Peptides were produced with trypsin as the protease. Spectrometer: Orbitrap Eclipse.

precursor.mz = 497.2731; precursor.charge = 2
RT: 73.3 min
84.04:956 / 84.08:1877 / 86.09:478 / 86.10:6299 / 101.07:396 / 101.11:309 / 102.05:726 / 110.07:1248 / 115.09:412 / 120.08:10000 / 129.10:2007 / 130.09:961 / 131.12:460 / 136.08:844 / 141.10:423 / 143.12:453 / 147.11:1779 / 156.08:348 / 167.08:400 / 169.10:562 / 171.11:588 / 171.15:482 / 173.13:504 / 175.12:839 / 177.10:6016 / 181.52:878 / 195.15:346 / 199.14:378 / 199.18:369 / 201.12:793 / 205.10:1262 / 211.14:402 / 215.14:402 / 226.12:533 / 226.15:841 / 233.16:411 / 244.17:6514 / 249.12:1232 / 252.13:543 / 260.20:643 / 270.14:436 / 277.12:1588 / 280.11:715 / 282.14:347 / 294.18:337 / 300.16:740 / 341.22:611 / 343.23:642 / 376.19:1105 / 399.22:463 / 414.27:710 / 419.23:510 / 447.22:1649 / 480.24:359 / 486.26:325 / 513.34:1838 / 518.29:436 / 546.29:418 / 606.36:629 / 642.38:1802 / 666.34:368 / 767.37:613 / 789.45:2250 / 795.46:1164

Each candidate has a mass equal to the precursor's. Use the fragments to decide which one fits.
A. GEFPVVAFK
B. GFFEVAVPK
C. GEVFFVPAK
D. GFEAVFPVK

Pick B, GFFEVAVPK. Ion matches (b and y): 2 for A, 8 for B, 2 for C and 4 for D.

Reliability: 0.99
Interpreted peaks:
m/z 84.04: E-18 immonium
m/z 84.08: K-17 immonium
m/z 101.11: K immonium
m/z 102.05: E immonium
m/z 120.08: F immonium
m/z 129.10: y1-18
m/z 130.09: y1-17
m/z 143.12: internal VA-28
m/z 147.11: y1
m/z 171.11: internal VA
m/z 177.10: a2
m/z 205.10: b2
m/z 226.15: y2-18
m/z 244.17: y2
m/z 249.12: internal FE-28
m/z 277.12: internal FE
m/z 282.14: internal EVA-18
m/z 300.16: internal EVA
m/z 343.23: y3
m/z 376.19: internal FEV
m/z 399.22: internal EVAV
m/z 414.27: y4
m/z 447.22: internal FEVA
m/z 513.34: y5
m/z 642.38: y6
m/z 789.45: y7